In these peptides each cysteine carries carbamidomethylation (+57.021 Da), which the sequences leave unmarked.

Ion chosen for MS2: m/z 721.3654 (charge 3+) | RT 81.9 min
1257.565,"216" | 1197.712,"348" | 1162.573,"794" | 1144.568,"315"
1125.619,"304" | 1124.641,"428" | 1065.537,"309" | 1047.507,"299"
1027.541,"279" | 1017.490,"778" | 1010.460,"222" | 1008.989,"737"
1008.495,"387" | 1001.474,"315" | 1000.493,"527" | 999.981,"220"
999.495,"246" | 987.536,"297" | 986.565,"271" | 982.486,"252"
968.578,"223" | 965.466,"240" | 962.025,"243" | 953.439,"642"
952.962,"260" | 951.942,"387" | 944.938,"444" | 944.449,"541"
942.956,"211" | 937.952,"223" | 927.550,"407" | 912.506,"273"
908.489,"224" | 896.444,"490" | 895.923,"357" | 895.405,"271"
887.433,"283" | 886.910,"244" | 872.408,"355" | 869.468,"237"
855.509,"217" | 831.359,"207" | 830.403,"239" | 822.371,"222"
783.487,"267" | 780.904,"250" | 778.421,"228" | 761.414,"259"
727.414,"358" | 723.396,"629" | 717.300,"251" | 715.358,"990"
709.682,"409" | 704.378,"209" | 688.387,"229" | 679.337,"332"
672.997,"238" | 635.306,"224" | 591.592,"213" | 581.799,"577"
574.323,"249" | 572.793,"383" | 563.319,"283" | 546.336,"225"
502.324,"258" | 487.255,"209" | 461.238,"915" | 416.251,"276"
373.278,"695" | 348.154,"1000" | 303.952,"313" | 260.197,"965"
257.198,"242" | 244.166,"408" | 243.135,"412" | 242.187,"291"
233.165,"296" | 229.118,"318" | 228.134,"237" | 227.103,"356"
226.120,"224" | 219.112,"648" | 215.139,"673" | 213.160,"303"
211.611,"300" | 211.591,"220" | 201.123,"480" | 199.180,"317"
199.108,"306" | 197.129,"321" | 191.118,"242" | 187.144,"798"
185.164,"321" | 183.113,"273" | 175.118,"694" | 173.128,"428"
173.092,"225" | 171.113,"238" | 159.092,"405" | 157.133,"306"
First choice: KKDDDDLGIPPEIWELLK plus a potassium ion in place of a proton (+37.956 Da), site not determined, probability 0.90
Protein: Myosin-binding protein C, fast-type (Mybpc2, Q5XKE0) | Location: 197-214 | Neutral mass: 2161.074 Da
What each peak is: [(159.092, "imm W"), (171.113, "LG internal"), (187.144, "y3(2+)"), (201.123, "DL-CO internal"), (215.139, "EL-CO internal"), (229.118, "DL internal"), (242.187, "y2-H2O"), (243.135, "EL internal"), (257.198, "b2"), (260.197, "y2"), (373.278, "y3"), (487.255, "b4"), (502.324, "y4"), (572.793, "y9-H2O(2+)"), (581.799, "y9(2+)"), (715.358, "prec-H2O(3+)"), (717.300, "b6"), (723.396, "y12(2+)"), (780.904, "y13(2+)"), (783.487, "y6-H2O"), (822.371, "b14-NH3(2+)"), (830.403, "b7"), (886.910, "b15-NH3(2+)"), (887.433, "y15-NH3(2+)"), (895.405, "b15(2+)"), (895.923, "y15(2+)"), (942.956, "b16-H2O(2+)"), (944.449, "y16-H2O(2+)"), (944.938, "y16-NH3(2+)"), (951.942, "b16(2+)"), (953.439, "y16(2+)"), (982.486, "b9-H2O"), (999.495, "b17-H2O(2+)"), (999.981, "b17-NH3(2+)"), (1000.493, "b9"), (1008.495, "b17(2+)"), (1008.989, "y17-NH3(2+)"), (1017.490, "y17(2+)"), (1065.537, "y8"), (1144.568, "y9-H2O"), (1162.573, "y9")]

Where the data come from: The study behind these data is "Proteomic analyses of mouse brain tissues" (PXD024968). The sample derives from Mus musculus. Digested with trypsin. Precursors were fragmented using HCD; instrument: Q Exactive HF.